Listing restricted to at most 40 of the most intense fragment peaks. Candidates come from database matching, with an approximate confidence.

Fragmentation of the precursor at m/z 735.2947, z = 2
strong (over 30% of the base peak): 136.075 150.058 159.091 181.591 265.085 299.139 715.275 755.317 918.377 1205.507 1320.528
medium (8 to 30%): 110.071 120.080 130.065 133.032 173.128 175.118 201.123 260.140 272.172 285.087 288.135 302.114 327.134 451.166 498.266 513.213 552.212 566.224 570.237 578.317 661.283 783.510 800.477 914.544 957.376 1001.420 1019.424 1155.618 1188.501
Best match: YYWGGQYTWDM
P(correct): 99%
Molecular formula: C71H84N14O19S | Calculated mass: 1468.5758 Da | Explained intensity: 70% | Protein: Fibrinogen beta chain (FGB, P02675) | Organism: Homo sapiens | Precursor neutral mass: 1468.575 Da | Order not fixed by the main ion series: G5-Q6
Peak identities:
150.06  y1
265.09  y2
451.17  y3
552.21  y4
715.28  y5
957.38  y8
327.13  b2
513.21  b3
570.24  b4
755.32  b6
918.38  b7
1019.42  b8
1205.51  b9
1320.53  b10
1001.42  b8-H2O
299.14  a2
260.14  internal TW-CO
288.14  internal TW
302.11  internal WD
566.22  internal YTWD
136.08  immonium Y
159.09  immonium W

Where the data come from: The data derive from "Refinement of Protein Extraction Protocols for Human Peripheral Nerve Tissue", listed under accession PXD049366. The sample analysed here came from Homo sapiens. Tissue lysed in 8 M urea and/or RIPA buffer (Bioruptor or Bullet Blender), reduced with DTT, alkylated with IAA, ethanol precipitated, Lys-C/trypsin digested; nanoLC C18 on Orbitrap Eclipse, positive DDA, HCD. Conditions of this sample: material: sural nerve tissue, fresh frozen; extract: 8 M urea, Bioruptor sonication. Peptides were generated by digestion with trypsin. Spectra from Orbitrap Eclipse, fragmentation method HCD.